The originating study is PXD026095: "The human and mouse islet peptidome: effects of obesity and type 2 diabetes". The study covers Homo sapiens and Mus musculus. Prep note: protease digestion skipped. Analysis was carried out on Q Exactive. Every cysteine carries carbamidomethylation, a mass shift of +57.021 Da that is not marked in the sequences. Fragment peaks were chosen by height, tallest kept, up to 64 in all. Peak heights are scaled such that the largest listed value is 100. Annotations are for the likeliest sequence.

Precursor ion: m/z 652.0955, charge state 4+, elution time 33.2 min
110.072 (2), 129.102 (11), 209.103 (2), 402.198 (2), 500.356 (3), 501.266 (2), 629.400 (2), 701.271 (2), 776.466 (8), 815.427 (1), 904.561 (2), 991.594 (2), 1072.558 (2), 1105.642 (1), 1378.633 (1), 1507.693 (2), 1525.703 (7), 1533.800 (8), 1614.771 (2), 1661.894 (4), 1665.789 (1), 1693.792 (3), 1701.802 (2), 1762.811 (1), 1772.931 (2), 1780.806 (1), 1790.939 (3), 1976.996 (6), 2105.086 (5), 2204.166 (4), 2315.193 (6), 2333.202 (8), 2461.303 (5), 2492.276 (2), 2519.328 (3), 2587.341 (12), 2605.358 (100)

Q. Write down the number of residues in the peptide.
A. Peptide length = 23 residues.

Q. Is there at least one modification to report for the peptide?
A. No reportable modification.

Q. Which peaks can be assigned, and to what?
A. 500.356 -> y4, 629.400 -> y5 +E, 776.466 -> y6 +F, 904.561 -> y7 +K, 991.594 -> y8 +S, 1105.642 -> y9 +N, 1533.800 -> y13, 1661.894 -> y14 +K, 1790.939 -> y15 +E, 2105.086 -> y18 +KGE, 2204.166 -> y19 +V, 2333.202 -> y20 +E, 2461.303 -> y21 +K, 402.198 -> b4, 501.266 -> b5 +V, 815.427 -> b8 +KGE, 1072.558 -> b10 +EK, 1614.771 -> b15, 1701.802 -> b16 +S, 1772.931 -> y15-H2O, 2315.193 -> y20-H2O, 2605.358 -> prec

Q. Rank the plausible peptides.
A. SGKEVKGEEKGENQNSKFEVRLL
Reliability: very high, 99%

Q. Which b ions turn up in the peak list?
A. b4, b5, b8, b10, b15 and b16.